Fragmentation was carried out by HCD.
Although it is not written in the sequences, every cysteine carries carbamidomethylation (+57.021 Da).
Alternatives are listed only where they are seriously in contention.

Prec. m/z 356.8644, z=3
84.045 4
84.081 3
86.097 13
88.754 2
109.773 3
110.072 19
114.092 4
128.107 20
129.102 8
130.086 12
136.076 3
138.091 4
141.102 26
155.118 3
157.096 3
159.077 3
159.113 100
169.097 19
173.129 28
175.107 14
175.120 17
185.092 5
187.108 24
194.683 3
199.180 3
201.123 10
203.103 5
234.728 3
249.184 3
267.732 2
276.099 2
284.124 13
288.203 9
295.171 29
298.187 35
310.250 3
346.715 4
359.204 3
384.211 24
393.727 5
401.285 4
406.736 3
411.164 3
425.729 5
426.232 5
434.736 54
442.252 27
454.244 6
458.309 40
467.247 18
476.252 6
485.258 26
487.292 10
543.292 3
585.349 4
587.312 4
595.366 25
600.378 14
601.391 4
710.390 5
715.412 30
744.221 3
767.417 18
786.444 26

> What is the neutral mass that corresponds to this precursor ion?
The value is 1067.571 Da, the product of (m/z − 1.00728) and 3.

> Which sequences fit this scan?
1. VTTGDHGIIR [very strong]

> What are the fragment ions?
175.120 y1 | 288.203 y2 | 401.285 y3 | 458.309 y4 | 595.366 y5 | 298.187 y5++ | 710.390 y6 | 767.417 y7 | 384.211 y7++ | 434.736 y8++ | 485.258 y9++ | 201.123 b2 | 425.729 y8-H2O++ | 476.252 y9-H2O++ | 173.129 a2 | 159.077 TG internal | 175.107 TT-CO internal | 185.092 TT-H2O internal | 203.103 TT internal | 411.164 TGDH internal | 86.097 Imm-L/I | 110.072 Imm-H | 426.232 y8-H2O++ isotope

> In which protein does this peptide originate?
Coatomer subunit alpha (COPA, P53621), residues 553 to 562.

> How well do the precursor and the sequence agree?
The deviation from the calculated m/z of 356.8647 is -0.9 ppm.

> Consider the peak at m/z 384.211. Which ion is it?
mz=384.211; ion=y7++; description=the last 7 residues (GDHGIIR), charge 2+

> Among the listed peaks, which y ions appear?
y1, y2, y3, y4, y5, y6, y7, y8 and y9.